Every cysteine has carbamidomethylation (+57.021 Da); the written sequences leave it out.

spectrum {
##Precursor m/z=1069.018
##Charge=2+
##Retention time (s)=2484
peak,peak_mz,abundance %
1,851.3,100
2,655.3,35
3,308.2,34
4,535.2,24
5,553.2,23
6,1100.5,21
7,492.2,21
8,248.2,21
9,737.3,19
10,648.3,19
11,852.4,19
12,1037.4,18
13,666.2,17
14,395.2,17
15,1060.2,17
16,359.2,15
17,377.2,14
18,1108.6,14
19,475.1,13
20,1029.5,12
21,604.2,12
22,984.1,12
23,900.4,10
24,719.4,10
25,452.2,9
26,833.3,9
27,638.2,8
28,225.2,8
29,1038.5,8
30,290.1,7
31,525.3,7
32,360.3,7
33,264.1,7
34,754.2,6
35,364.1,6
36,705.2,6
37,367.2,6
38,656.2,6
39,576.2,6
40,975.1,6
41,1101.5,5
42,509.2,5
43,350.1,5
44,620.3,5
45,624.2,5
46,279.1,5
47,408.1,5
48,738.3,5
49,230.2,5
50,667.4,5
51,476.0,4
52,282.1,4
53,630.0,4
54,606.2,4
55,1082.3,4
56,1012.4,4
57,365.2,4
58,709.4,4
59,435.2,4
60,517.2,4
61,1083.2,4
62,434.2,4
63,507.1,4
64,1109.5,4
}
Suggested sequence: LGHSGTIAYEAWPVYDETK [almost certain, 99%]
Chemical formula: C98H141N23O31
Cleavages seen: 14 of 18
From protein: Leucine--tRNA ligase (leuS, P36430)
Taxon: Bacillus subtilis
Observed mass: 2136.021 Da
Order taken from the database: L1-G2, A8-Y9, D16-E17, T18-K19
Peaks accounted for: 851.3: y7; 655.3: y5; 308.2: b3; 535.2: b6-H2O; 553.2: b6; 1100.5: b11; 492.2: y4; 248.2: y2; 737.3: b8 or y6-NH3; 648.3: b7-H2O; 852.4: y7 iso1; 1037.4: y8; 666.2: b7; 395.2: b4; 1060.2: p-H2O(2+); 359.2: y3-H2O; 377.2: y3 or b4-H2O; 1108.6: y9; 475.1: y4-NH3; 1029.5: b10; 984.1: y17(2+); 900.4: b9; 719.4: b8-H2O; 452.2: b5; 833.3: y7-H2O; 1038.5: y8 iso1; 290.1: b3-H2O; 525.3: a6; 754.2: y6; 367.2: a4; 656.2: y5 iso1; 1101.5: b11 iso1; 230.2: y2-H2O; 667.4: b7 iso1; 476.0: y4-NH3 iso1; 709.4: a8; 435.2: b5-NH3; 434.2: b5-H2O; 1109.5: y9 iso1

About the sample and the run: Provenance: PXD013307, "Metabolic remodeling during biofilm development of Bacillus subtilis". The sample was prepared from Bacillus subtilis subsp. subtilis NCIB 3610 = ATCC 6051 = DSM 10. Sample conditions: strain: NCIB 3610; material: pellicle biofilm cells; time: 28 h. Digestion: trypsin. Dissociation method: HCD. Low-resolution MS/MS; allow 0.5 m/z on fragment masses.